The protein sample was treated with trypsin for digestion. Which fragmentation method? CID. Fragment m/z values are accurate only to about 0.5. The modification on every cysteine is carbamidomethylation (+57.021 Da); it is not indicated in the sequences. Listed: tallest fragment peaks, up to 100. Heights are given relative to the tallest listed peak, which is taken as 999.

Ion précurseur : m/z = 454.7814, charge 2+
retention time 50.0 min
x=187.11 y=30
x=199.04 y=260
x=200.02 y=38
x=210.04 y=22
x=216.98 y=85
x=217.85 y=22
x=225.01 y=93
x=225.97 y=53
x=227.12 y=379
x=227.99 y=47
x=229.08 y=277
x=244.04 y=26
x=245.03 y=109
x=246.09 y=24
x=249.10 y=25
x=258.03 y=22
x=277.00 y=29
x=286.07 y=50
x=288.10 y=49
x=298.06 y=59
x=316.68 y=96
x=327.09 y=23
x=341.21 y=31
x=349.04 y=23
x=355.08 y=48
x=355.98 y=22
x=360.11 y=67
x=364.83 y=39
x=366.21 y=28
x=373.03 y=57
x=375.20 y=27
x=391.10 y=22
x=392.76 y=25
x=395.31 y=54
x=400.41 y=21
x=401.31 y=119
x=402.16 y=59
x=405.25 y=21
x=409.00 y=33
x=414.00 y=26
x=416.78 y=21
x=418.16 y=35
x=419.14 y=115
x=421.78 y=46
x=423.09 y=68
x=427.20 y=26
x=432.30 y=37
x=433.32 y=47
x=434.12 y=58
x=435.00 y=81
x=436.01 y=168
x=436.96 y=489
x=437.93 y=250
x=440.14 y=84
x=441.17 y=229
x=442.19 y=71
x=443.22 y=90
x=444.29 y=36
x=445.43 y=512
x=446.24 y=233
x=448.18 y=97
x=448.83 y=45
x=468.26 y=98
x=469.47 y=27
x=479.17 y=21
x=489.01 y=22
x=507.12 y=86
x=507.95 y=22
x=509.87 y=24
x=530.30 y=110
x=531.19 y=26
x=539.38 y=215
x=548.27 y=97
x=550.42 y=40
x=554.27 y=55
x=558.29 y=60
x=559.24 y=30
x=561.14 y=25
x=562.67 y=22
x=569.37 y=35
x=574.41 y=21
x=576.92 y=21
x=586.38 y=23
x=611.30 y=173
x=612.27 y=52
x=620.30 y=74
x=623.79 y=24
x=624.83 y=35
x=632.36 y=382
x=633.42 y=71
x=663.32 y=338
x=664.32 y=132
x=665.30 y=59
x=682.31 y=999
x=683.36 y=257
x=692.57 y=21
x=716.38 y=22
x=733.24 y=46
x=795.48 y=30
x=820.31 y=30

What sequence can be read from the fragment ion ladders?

For precursor m/z 454.7814 and charge 2+: neutral mass 907.548 Da.

In the y series, reading runs from the C-terminus and begins at water plus a proton (19.018):
y? 441.17: +422.15 = a gap of unknown composition
y? 554.27: +113.10 = L/I
y? 611.30: +57.03 = G
y? 682.31: +71.01 = A
y? 795.48: +113.17 = L/I
From the last y ion up to MH+: 113.08 = L/I

Take a proton (1.007) as the start and read the b series from the N-terminus:
b? 468.26: +467.25 = a gap of unknown composition
b? 569.37: +101.11 = T
MH+ - H2O - last b ion: 321.17 = a gap of unknown composition

These steps get as far as LLAGLT<gap 321.17>, leaving the gaps open. L stands for leucine or isoleucine, which have the same mass.

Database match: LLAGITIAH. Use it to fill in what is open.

Gap 321.17 -> IAH (321.180)
The peptide's calculated mass is 907.549 Da.

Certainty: 0.99
Fragment assignments:
199.04 a2
227.12 b2 or y2
441.17 y4
442.19 y4 isotope
445.43 prec-H2O^2
468.26 b5
554.27 y5
569.37 b6
611.30 y6
612.27 y6 isotope
682.31 y7
683.36 y7 isotope
795.48 y8